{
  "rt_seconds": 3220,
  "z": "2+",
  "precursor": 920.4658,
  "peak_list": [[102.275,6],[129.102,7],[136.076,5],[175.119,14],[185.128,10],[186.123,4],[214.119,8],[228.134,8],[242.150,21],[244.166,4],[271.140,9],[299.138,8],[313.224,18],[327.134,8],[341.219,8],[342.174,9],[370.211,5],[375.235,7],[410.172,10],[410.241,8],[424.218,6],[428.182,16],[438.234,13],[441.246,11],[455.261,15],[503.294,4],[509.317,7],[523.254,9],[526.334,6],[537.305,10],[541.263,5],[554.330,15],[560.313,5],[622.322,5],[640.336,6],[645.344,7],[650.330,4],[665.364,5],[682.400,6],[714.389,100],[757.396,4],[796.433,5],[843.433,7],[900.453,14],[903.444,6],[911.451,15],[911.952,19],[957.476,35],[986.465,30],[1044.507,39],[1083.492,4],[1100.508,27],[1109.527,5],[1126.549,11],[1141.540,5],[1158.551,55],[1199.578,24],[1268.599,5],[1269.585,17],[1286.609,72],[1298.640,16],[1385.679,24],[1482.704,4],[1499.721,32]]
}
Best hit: IAGVNVQNSGGEPGGGASIR
Confidence: high
Mods: none; Molecular formula: C75H126N26O28; Calculated mass: 1838.9235 Da; Error: -3.5 ppm; Backbone bonds with an ion: 15 of 19; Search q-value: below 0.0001; Measured neutral mass: 1838.917 Da; Residues whose order the peaks leave open: I1-A2, P13-G14, G16-A17, S18-I19
Peak labels: y1 = 175.119; b2 = 185.128; internal VN-28 = 186.123; internal VN = 214.119; internal VQ = 228.134; b3 = 242.150; internal GVN = 271.140; a4 = 313.224; b4 = 341.219; internal GVNV = 370.211; y3 = 375.235; b5-17 = 438.234; internal VNVQ = 441.246; b5 = 455.261; y5 = 503.294; a6 = 526.334; b6-17 = 537.305; b6 = 554.330; y6 = 560.313; b7-17 = 665.364; y8 = 714.389; b8 = 796.433; y9 = 843.433; y10 = 900.453; prec-17(2+) = 911.952; y11 = 957.476; y12 = 1044.507; b12-17 = 1109.527; b12 = 1126.549; y13 = 1158.551; y14-18 = 1268.599; y14-17 = 1269.585; y14 = 1286.609; y15 = 1385.679; y16-17 = 1482.704; y16 = 1499.721

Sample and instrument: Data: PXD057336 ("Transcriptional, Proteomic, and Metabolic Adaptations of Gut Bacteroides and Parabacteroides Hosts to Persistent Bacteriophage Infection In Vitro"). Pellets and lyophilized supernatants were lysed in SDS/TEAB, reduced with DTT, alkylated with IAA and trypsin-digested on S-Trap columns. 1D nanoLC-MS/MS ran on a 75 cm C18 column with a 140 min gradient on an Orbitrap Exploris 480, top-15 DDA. Proteolysis: trypsin. Mass spectrometer Orbitrap Exploris 480, fragmentation HCD.